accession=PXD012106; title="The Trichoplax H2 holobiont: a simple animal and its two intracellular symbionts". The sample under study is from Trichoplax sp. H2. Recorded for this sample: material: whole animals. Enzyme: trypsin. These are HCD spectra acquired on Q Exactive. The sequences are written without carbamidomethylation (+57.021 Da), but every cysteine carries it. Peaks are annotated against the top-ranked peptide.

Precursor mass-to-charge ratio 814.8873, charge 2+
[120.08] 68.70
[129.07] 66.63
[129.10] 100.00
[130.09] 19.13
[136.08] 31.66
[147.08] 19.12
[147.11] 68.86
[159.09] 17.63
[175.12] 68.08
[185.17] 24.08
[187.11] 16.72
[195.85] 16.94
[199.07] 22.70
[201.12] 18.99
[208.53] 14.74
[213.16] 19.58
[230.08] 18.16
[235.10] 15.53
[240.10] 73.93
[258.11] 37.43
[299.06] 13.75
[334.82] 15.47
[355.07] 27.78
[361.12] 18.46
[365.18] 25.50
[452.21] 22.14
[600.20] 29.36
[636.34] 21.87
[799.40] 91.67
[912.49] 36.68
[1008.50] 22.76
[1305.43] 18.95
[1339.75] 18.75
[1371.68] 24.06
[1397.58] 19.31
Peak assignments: 147.11 y1; 365.18 y3; 452.21 y4; 636.34 y6; 799.40 y7; 912.49 y8; 1371.68 y12; 258.11 b2; 129.10 y1-18; 130.09 y1-17; 240.10 b2-18; 600.20 b5-18; 185.17 internal VL-28; 201.12 internal LS; 213.16 internal VL; 230.08 internal ND; 361.12 internal MND; 136.08 immonium Y
Peptide candidates:
1. EQMNDVLYALSSMK: high, 99%
Modified residues: none | Precursor mass error: +0.9 ppm | Bond coverage: 7 of 13 | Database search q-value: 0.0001 | Residues whose order the peaks leave open: E1-Q2, M3-V6, A9-L10, S12-M13